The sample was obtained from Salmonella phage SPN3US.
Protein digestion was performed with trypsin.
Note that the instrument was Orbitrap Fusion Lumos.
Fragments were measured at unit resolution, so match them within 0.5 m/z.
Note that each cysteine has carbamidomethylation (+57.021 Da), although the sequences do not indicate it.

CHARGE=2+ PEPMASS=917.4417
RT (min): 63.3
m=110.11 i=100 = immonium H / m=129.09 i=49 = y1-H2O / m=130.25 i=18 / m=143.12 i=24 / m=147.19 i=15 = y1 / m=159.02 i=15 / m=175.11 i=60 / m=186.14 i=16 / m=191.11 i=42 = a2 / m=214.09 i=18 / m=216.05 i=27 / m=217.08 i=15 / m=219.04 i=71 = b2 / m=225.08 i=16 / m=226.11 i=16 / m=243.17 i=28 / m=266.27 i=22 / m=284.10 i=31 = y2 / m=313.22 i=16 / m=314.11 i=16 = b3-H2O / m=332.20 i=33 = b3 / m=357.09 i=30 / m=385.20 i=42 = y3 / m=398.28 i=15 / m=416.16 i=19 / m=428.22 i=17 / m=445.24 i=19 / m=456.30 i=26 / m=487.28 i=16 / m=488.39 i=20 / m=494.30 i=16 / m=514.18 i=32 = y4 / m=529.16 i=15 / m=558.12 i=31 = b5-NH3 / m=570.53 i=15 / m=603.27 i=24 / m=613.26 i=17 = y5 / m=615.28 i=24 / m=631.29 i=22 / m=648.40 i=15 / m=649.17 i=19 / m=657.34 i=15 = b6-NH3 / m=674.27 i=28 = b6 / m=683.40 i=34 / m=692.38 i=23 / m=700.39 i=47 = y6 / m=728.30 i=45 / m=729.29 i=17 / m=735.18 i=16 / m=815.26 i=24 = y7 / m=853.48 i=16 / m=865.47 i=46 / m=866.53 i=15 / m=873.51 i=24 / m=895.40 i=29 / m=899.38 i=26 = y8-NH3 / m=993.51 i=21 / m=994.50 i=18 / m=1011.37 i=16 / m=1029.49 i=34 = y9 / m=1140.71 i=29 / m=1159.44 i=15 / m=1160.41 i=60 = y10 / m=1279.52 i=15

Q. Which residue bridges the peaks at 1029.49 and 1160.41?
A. Measured gap 130.92 versus residue mass 131.04: a match to methionine (M).

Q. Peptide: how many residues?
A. Length: 16 residues.

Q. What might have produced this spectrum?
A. SMLENVMLTDSVETHK, 0.99

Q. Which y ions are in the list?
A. y1, y2, y3, y4, y5, y6, y7, y9 and y10.